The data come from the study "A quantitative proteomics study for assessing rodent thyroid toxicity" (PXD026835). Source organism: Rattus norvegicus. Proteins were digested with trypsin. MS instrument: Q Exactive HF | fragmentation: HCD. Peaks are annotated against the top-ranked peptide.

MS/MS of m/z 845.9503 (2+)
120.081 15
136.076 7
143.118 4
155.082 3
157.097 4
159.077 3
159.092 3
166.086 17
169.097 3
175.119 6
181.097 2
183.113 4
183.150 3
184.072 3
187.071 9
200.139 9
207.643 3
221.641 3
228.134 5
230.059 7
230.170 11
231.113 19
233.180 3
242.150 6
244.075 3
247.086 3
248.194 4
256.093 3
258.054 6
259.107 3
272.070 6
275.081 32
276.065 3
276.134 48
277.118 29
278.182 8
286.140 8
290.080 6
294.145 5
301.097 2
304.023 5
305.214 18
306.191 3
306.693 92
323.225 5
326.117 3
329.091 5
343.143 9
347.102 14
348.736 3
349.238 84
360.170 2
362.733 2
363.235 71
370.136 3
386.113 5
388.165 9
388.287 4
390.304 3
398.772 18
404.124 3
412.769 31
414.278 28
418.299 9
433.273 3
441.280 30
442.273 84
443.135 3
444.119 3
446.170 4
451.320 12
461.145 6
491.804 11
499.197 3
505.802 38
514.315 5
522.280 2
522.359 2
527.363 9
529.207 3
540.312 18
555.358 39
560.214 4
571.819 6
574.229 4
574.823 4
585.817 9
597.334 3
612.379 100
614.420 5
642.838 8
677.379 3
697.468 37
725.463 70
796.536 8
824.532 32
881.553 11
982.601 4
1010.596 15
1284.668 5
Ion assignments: 612.379 = b3, 442.273 = b1, 725.463 = b4, 276.134 = y2-H2O, 555.358 = b2, 505.802 = b7++, 697.468 = a4, 275.081 = internal C[+57.0215]N, 824.532 = b5, 441.280 = b6++, 277.118 = y2-NH3, 414.278 = a1, 305.214 = intact tag, 166.086 = y1, 120.081 = immonium F, 1010.596 = b7, 347.102 = internal GEC[+57.0215], 881.553 = b6, 200.139 = internal NI-CO, 187.071 = internal GE, 388.165 = internal C[+57.0215]NI, 527.363 = a2, 585.817 = b8++, 286.140 = internal VGE, 642.838 = b9++, 796.536 = a5, 242.150 = internal IQ, 272.070 = internal EC[+57.0215]-H2O, 461.145 = internal GEC[+57.0215]N, 290.080 = internal EC[+57.0215], 294.145 = y2, 1284.668 = b9, 386.113 = internal EC[+57.0215]N-H2O, 228.134 = internal NI, 329.091 = internal GEC[+57.0215]-H2O, 446.170 = internal VGEC[+57.0215], 982.601 = a7, 157.097 = internal VG, 159.077 = internal GE-CO, 404.124 = internal EC[+57.0215]N, 247.086 = internal C[+57.0215]N-CO
Proposed peptides:
- [+304.2071]-HLGIVGEC[+57.0215]NIQF | 0.99
Monoisotopic mass: 1689.8833 Da
Matched intensity: 59%
Bond coverage: 11 of 11
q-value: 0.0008
Protein match: Carbamoyl-phosphate synthase [ammonia], mitochondrial (Cps1, P07756)
Location: 690-701
Species: Rattus norvegicus
Measured neutral mass: 1689.886 Da
Specificity: one end was not made by the enzyme
Stretches of unproven order: none